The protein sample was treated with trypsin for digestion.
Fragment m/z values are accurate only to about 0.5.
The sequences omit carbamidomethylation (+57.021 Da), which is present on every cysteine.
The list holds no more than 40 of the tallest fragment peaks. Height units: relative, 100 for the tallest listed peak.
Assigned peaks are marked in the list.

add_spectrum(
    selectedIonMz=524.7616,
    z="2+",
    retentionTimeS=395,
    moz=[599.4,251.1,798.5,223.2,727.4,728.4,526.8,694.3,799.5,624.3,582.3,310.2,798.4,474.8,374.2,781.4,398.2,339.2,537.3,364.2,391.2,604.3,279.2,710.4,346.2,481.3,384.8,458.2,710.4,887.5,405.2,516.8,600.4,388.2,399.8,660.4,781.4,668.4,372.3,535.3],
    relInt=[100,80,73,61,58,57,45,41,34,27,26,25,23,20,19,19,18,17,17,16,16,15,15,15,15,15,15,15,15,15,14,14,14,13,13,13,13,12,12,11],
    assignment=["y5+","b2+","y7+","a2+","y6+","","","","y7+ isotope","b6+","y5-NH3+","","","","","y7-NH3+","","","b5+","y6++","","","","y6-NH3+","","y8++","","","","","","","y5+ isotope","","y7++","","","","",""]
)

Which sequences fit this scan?
SYAQSSHIR (confidence 99%)

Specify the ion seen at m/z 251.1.
The peak at m/z 251.1 comes from b2+, that is, the first 2 residues (SY), charge 1+.